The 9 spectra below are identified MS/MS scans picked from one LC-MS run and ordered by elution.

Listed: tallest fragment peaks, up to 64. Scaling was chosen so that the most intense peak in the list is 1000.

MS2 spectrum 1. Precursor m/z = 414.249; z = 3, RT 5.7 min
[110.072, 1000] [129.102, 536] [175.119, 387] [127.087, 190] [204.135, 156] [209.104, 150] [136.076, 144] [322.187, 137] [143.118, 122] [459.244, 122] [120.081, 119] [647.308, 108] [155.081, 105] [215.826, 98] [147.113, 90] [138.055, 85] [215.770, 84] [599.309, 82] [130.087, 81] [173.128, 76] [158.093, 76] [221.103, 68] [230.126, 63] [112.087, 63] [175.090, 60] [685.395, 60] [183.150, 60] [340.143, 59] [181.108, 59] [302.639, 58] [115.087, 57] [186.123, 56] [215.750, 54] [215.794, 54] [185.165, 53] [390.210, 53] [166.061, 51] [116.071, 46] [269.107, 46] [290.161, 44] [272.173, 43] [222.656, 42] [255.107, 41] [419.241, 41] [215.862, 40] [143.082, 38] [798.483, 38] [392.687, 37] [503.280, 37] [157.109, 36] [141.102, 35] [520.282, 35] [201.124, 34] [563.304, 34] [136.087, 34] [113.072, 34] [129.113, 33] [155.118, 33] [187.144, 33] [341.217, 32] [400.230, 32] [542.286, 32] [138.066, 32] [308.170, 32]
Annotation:
m/z 147.113: y(1)
m/z 204.135: y(2)
m/z 685.395: y(6)
m/z 798.483: y(7)
m/z 129.102: y(1)-H2O
m/z 130.087: y(1)-NH3
m/z 186.123: y(2)-H2O
m/z 112.087: imm(R-NH3)
m/z 129.113: imm(R)
Top candidate: KVNTLIRPDGK
Est. probability: 0.90

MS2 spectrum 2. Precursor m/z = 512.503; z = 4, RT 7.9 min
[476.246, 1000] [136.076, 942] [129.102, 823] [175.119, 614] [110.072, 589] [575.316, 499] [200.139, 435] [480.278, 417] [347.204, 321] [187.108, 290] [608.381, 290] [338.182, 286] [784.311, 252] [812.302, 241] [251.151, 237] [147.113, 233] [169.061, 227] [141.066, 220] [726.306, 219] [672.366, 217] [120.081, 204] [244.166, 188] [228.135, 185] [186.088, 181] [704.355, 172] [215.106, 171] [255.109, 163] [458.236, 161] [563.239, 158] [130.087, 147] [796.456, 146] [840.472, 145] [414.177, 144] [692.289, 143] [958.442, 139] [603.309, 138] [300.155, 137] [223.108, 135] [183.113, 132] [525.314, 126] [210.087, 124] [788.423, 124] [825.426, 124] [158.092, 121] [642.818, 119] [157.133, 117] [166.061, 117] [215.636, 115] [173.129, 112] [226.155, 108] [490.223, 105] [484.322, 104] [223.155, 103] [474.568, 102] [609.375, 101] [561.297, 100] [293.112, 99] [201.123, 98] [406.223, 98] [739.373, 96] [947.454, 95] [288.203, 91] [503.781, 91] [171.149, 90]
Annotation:
m/z 175.119: y(1)
m/z 347.204: y(3)
m/z 476.246: y(4)
m/z 575.316: y(5)
m/z 704.355: y(6)
m/z 186.088: b(2)
m/z 958.442: b(10)
m/z 458.236: y(4)-H2O
m/z 169.061: b(2)-NH3
m/z 255.109: b(3)-H2O
m/z 158.092: a(2)
m/z 300.155: internal-VEA
m/z 110.072: imm(H)
m/z 136.076: imm(Y)
Top candidate: ANSYSVHGAALGTNEVEATR
Est. probability: 0.90

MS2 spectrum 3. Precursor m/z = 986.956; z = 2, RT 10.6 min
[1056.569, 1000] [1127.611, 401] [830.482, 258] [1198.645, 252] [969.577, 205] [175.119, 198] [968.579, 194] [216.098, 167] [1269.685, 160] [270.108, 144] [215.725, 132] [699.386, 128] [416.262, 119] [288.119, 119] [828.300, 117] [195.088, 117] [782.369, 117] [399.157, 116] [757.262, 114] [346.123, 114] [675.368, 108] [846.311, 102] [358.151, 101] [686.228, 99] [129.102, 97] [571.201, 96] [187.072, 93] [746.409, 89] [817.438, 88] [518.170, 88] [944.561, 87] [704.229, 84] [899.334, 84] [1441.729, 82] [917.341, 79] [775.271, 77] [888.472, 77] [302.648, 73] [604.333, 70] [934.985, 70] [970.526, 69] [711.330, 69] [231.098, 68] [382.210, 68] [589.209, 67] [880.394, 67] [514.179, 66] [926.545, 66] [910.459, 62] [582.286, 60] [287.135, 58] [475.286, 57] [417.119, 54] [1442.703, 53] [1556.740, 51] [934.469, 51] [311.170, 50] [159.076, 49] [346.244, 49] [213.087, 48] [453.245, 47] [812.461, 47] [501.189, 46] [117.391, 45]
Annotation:
m/z 346.244: y(3)
m/z 475.286: y(4)
m/z 604.333: y(5)
m/z 675.368: y(6)
m/z 746.409: y(7)
m/z 817.438: y(8)
m/z 888.472: y(9)
m/z 1056.569: y(11)
m/z 1127.611: y(12)
m/z 1198.645: y(13)
m/z 1269.685: y(14)
m/z 1441.729: y(16)
m/z 1556.740: y(17)
m/z 187.072: b(2)
m/z 288.119: b(3)
m/z 589.209: b(6)
m/z 704.229: b(7)
m/z 775.271: b(8)
m/z 846.311: b(9)
m/z 917.341: b(10)
m/z 129.102: y(1)-H2O
m/z 270.108: b(3)-H2O
m/z 399.157: b(4)-H2O
m/z 514.179: b(5)-H2O
m/z 571.201: b(6)-H2O
m/z 686.228: b(7)-H2O
m/z 757.262: b(8)-H2O
m/z 828.300: b(9)-H2O
m/z 899.334: b(10)-H2O
m/z 159.076: a(2)
m/z 213.087: internal-TE-H2O
m/z 231.098: internal-TE
m/z 311.170: internal-AAAP
m/z 346.123: internal-TED
m/z 382.210: internal-PAAAA
m/z 453.245: internal-PAAAAA
Top candidate: DATEDGDAAAPAAAAAEEAKK
Est. probability: 0.99

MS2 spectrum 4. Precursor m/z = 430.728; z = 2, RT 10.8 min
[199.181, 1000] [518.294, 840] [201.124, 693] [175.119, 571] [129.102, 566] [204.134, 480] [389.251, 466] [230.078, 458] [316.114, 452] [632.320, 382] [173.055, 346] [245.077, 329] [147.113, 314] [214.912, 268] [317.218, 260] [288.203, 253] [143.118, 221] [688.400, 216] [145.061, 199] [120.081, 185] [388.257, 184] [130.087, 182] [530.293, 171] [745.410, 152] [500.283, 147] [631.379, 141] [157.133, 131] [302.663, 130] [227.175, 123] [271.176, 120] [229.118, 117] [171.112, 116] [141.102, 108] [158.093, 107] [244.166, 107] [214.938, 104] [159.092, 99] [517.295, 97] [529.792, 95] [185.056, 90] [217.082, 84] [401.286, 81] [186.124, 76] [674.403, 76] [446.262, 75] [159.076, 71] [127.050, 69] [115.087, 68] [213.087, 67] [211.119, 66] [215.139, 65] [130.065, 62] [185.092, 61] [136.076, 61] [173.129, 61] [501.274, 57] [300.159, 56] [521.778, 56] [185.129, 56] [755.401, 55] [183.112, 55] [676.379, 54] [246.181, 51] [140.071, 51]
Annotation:
m/z 175.119: y(1)
m/z 288.203: y(2)
m/z 389.251: y(3)
m/z 518.294: y(4)
m/z 631.379: y(5)
m/z 688.400: y(6)
m/z 173.055: b(2)
m/z 230.078: b(3)
m/z 158.093: y(1)-NH3
m/z 271.176: y(2)-NH3
m/z 500.283: y(4)-H2O
m/z 145.061: a(2)
Top candidate: DGGLETLR
Est. probability: 0.99

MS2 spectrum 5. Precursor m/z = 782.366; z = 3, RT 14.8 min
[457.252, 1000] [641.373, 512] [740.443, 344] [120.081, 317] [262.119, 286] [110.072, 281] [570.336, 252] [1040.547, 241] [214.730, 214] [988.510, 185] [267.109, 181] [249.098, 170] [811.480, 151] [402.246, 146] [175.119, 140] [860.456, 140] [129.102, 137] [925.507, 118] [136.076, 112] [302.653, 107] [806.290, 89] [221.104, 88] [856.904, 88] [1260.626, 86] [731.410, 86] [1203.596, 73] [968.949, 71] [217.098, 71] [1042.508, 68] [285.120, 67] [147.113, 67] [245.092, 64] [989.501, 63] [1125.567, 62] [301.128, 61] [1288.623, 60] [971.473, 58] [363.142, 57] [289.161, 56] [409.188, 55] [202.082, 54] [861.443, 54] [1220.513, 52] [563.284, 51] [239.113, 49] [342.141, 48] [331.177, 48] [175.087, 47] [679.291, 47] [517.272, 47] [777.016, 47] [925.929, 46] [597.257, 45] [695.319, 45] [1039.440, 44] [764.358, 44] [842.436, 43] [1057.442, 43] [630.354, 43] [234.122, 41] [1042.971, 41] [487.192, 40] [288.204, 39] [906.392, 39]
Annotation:
m/z 175.119: y(1)
m/z 288.204: y(2)
m/z 402.246: y(3)
m/z 517.272: y(4)
m/z 630.354: y(5)
m/z 731.410: y(6)
m/z 860.456: y(7)
m/z 988.510: y(8)
m/z 1125.567: y(9)
m/z 563.284: y(9) 2+
m/z 1288.623: y(10)
m/z 856.904: y(14) 2+
m/z 968.949: y(16) 2+
m/z 262.119: b(2)
m/z 409.188: b(3)
m/z 1057.442: b(9)
m/z 1220.513: b(10)
m/z 679.291: b(11) 2+
m/z 842.436: y(7)-H2O
m/z 971.473: y(8)-NH3
m/z 245.092: b(2)-NH3
m/z 1039.440: b(9)-H2O
m/z 906.392: b(15)-NH3 2+
m/z 234.122: a(2)
m/z 110.072: imm(H)
m/z 120.081: imm(F)
m/z 136.076: imm(Y)
Top candidate: FNFSHGTHEYHQETLDNLR
Est. probability: 0.99

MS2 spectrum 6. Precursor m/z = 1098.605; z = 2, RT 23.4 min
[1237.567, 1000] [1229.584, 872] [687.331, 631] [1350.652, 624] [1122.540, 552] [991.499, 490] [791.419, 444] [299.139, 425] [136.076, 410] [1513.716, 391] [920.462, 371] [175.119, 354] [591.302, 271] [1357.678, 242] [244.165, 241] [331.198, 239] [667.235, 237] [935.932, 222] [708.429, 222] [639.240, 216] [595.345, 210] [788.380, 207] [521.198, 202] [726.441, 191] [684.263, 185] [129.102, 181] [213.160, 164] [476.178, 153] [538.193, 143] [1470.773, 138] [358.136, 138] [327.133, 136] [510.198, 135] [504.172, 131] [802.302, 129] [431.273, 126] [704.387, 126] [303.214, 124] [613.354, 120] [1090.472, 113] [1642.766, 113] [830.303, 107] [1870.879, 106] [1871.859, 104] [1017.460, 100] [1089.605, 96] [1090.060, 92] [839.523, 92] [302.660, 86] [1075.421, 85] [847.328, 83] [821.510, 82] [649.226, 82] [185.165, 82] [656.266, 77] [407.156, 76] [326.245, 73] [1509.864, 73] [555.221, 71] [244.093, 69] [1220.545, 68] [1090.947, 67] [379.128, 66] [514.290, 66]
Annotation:
m/z 244.165: y(2)
m/z 331.198: y(3)
m/z 687.331: y(7)
m/z 788.380: y(8)
m/z 1229.584: y(12)
m/z 1357.678: y(13)
m/z 1470.773: y(14)
m/z 213.160: b(2)
m/z 326.245: b(3)
m/z 613.354: b(6)
m/z 726.441: b(7)
m/z 839.523: b(8)
m/z 1509.864: b(14)
m/z 129.102: y(1)-H2O
m/z 595.345: b(6)-H2O
m/z 708.429: b(7)-H2O
m/z 821.510: b(8)-H2O
m/z 185.165: a(2)
m/z 1089.605: precursor-H2O 2+
Top candidate: VLLEGTLLKPNMVTPGSDSPK
Est. probability: 0.99

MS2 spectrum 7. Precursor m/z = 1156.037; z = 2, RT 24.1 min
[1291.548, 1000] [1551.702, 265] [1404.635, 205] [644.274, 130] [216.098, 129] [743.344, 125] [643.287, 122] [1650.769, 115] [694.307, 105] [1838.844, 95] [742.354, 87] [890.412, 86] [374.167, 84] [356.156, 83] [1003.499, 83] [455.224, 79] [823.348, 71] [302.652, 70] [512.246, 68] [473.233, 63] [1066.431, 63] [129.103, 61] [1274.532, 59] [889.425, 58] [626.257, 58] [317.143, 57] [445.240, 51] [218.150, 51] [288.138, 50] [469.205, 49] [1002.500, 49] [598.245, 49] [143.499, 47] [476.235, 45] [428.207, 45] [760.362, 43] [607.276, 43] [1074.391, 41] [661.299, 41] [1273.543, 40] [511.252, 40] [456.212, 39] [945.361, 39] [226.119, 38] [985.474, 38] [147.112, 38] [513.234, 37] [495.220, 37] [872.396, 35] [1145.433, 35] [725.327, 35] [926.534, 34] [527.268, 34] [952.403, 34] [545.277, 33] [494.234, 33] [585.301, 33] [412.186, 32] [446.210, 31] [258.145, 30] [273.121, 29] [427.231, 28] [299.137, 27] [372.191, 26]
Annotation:
m/z 147.112: y(1)
m/z 218.150: y(2)
m/z 476.235: y(4)
m/z 607.276: y(5)
m/z 694.307: y(6)
m/z 823.348: y(7)
m/z 952.403: y(8)
m/z 1066.431: y(9)
m/z 1291.548: y(11)
m/z 1404.635: y(12)
m/z 1551.702: y(13)
m/z 1650.769: y(14)
m/z 1838.844: y(16)
m/z 216.098: b(2)
m/z 317.143: b(3)
m/z 374.167: b(4)
m/z 473.233: b(5)
m/z 661.299: b(7)
m/z 760.362: b(8)
m/z 129.103: y(1)-H2O
m/z 1273.543: y(11)-H2O
m/z 1274.532: y(11)-NH3
m/z 299.137: b(3)-H2O
m/z 356.156: b(4)-H2O
m/z 455.224: b(5)-H2O
m/z 456.212: b(5)-NH3
m/z 512.246: b(6)-H2O
m/z 513.234: b(6)-NH3
m/z 643.287: b(7)-H2O
m/z 644.274: b(7)-NH3
m/z 742.354: b(8)-H2O
m/z 743.344: b(8)-NH3
m/z 889.425: b(9)-H2O
m/z 890.412: b(9)-NH3
m/z 1002.500: b(10)-H2O
m/z 1003.499: b(10)-NH3
m/z 445.240: a(5)
m/z 226.119: internal-PQ
m/z 258.145: internal-TGV
m/z 273.121: internal-NTG
m/z 288.138: internal-VGM
m/z 372.191: internal-NTGV
m/z 469.205: internal-PQNE
m/z 598.245: internal-PQNEE
Top candidate: TNTGVGMVFLPQNEESMEEAK
Est. probability: 0.99

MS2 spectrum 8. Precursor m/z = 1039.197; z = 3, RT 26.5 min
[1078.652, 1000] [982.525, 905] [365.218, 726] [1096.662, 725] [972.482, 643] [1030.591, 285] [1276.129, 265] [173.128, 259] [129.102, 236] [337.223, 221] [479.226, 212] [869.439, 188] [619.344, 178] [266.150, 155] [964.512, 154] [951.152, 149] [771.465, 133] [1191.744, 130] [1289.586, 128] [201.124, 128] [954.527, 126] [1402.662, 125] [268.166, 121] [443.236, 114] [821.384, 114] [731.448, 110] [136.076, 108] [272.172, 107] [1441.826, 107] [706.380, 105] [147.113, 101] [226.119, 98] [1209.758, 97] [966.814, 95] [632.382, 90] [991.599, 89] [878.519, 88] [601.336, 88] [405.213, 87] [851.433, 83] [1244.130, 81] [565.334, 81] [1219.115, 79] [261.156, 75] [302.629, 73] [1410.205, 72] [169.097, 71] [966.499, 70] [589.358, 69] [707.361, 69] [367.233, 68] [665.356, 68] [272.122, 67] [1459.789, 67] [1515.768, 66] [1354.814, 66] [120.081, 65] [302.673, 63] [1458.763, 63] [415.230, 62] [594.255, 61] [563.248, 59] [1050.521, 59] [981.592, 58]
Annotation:
m/z 147.113: y(1)
m/z 261.156: y(2)
m/z 479.226: y(4)
m/z 594.255: y(5)
m/z 821.384: y(7)
m/z 1050.521: y(9)
m/z 1276.129: y(24) 2+
m/z 972.482: y(28) 3+
m/z 201.124: b(2)
m/z 565.334: b(6)
m/z 129.102: y(1)-H2O
m/z 415.230: y(4)-CH4SO
m/z 1244.130: y(24)-CH4SO 2+
m/z 173.128: a(2)
m/z 120.081: imm(F)
Top candidate: TVPPAVPGIVFLSGGQSEEEATKNLDAM[+15.9949]NK
Est. probability: 0.90
Further peaks fit a co-eluting peptide: KFETLSYLPPLTVESLLK (2+, m/z 1039.60): b(3) 405.213, y(5) 589.358, b(5) 619.344, b(6) 706.380, b(7) 869.439, b(8) 982.525, y(10) 1096.662

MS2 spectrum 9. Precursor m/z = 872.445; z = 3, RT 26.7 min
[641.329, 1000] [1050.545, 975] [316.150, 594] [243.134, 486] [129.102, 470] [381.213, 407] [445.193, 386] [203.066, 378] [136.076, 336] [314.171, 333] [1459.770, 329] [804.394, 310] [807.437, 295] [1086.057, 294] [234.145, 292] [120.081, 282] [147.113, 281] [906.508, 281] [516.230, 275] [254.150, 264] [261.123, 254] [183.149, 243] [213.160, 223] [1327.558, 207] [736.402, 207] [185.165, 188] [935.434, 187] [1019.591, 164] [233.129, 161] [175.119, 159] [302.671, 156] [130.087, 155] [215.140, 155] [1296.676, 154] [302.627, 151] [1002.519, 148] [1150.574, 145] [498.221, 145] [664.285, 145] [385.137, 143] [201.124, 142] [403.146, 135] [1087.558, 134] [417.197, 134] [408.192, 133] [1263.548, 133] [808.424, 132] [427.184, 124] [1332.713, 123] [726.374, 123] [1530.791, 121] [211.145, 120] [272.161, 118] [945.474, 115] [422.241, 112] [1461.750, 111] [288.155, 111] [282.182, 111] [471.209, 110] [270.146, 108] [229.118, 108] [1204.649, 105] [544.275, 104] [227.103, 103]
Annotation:
m/z 147.113: y(1)
m/z 234.145: y(2)
m/z 381.213: y(3)
m/z 544.275: y(4)
m/z 641.329: y(5)
m/z 804.394: y(6)
m/z 935.434: y(7)
m/z 945.474: y(16) 2+
m/z 1050.545: y(18) 2+
m/z 1086.057: y(19) 2+
m/z 1150.574: y(20) 2+
m/z 203.066: b(2)
m/z 316.150: b(3)
m/z 445.193: b(4)
m/z 516.230: b(5)
m/z 726.374: b(7)
m/z 129.102: y(1)-H2O
m/z 130.087: y(1)-NH3
m/z 427.184: b(4)-H2O
m/z 498.221: b(5)-H2O
m/z 288.155: a(3)
m/z 417.197: a(4)
m/z 183.149: internal-PI-CO
m/z 201.124: internal-TV
m/z 211.145: internal-PI
m/z 215.140: internal-LE-CO
m/z 229.118: internal-DL
m/z 233.129: internal-YP-CO
m/z 243.134: internal-LE
m/z 261.123: internal-YP
m/z 282.182: internal-API
m/z 314.171: internal-LEA
m/z 408.192: internal-PYF
m/z 120.081: imm(F)
m/z 136.076: imm(Y)
Top candidate: SDLEAPIAIRPTSETVMYPYFSK
Est. probability: 0.99

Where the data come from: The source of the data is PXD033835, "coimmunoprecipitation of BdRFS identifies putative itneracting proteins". The sample material stems from Brachypodium distachyon. The study looks for proteins that interact with the Brachypodium distachyon Regulator of Stress and Flowering protein (BdRFS) in healthy leaf tissue. An N-terminally His-SUMO-tagged BdRFS, truncated by its first 45 residues to make it soluble, was used as bait for co-immunoprecipitation, and the eluted proteins were identified by LC-MS/MS. Sample conditions: material: leaf; health: healthy; extract: co-immunoprecipitation eluate, in-gel trypsin digest. Digestion protease: trypsin. Instrument used: Q Exactive HF. Fragmentation used: HCD.